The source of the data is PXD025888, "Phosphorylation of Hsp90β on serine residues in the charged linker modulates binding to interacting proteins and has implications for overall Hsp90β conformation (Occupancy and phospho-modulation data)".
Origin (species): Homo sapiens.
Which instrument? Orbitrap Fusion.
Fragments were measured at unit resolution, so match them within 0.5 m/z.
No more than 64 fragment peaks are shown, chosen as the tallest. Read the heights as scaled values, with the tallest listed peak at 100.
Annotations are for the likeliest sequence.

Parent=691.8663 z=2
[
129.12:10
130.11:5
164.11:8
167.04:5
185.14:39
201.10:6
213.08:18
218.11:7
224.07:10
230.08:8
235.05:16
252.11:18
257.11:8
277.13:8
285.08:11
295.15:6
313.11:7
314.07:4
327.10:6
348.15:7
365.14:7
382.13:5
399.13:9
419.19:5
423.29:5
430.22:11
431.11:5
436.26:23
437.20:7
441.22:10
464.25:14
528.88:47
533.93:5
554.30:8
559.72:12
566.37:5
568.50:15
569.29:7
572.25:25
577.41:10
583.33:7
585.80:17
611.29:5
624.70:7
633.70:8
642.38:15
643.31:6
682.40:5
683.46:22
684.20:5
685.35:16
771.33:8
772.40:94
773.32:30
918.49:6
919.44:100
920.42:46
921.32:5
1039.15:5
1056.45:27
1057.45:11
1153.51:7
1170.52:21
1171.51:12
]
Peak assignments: y2 +QR(+10.01) = 313.11; y3 +Q = 441.22; y4 +M = 572.25; y5 +I = 685.35; y6 +S = 772.40; y7 +F = 919.44; y8 +H = 1056.45; y8 2+ = 528.88; y9 +N = 1170.52; y9 2+ = 585.80; y10 2+ +L = 642.38; b2 +VL = 213.08; b3 +N = 327.10; b4 +H = 464.25; b5 +F = 611.29; y1-H2O = 167.04; y2-H2O = 295.15; y3-H2O = 423.29; y4-H2O = 554.30; y9-NH3 = 1153.51; a4 = 436.26; a5 = 583.33; y1 or a2 = 185.14; y6 M+1 = 773.32; y7 M+1 = 920.42; y8 M+1 = 1057.45; y9 M+1 = 1171.51
Proposed sequence: VLNHFSIMQQR(+10.01) (almost certain)
Modifications: a heavy SILAC label on R11
Formula: C54[13C]6H97N15[15N]4O16S
Calculated monoisotopic mass: 1381.7164 Da
Error: +1.2 ppm
Matched intensity: 67%
Bond coverage: 9 of 10
Protein match: General transcription factor IIF subunit 1 (GTF2F1, P35269)